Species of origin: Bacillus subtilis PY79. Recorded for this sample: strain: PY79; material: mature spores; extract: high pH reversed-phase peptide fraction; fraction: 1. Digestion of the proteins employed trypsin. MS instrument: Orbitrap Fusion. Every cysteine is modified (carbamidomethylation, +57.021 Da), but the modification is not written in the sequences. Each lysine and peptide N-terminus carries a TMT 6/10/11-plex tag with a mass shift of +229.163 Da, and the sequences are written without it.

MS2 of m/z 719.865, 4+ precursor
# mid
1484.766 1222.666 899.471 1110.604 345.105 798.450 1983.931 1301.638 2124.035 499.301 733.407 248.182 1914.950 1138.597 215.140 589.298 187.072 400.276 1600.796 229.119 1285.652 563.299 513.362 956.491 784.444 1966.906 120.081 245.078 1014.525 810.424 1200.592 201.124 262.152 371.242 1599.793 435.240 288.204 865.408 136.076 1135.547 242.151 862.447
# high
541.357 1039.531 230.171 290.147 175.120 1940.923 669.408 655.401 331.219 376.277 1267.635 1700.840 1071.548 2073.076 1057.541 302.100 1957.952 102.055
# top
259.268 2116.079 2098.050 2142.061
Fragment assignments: y(1) +R = 175.120; y(3) +IM(ox) = 435.240; y(4) +Q = 563.299; y(6) +GL = 733.407; y(7) +E = 862.447; y(10) +GSE = 1135.547; b(1) +T = 331.219; b(3) +PI = 541.357; b(4) +N = 655.401; b(5) +E = 784.444; b(6) +D = 899.471; b(7) +G = 956.491; b(8) +T = 1057.541; b(10) +VE = 1285.652; y(3)-CH4SO = 371.242; y(4)-CH4SO = 499.301; y(6)-CH4SO = 669.408; y(7)-CH4SO = 798.450; y(9)-CH4SO = 1014.525; y(10)-CH4SO = 1071.548; y(11)-CH4SO = 1200.592; y(12)-CH4SO = 1301.638; b(8)-H2O = 1039.531; b(9)-H2O = 1138.597; b(10)-H2O = 1267.635; a(2) = 400.276; a(3) = 513.362; int EDG = 302.100; E immonium = 102.055; tag ion = 230.171
Leading candidate: TPINEDGTVEIITEGSEEGLQIM(ox)R (confidence 0.99)
Modifications: oxidation on M23; Chemical formula: C118[13C]4H203N30[15N]O46S; Calculated monoisotopic mass: 2875.4324 Da; Intensity explained: 44%; Cleavages seen: 14 of 23; Protein: Threonine--tRNA ligase 1 (thrS, P18255); Species: Bacillus subtilis; Measured neutral mass: 2875.431 Da; Residues the ladder does not order: P2-I3, V9-E10, I11-E14, G15-E17, G19-L20, I22-M23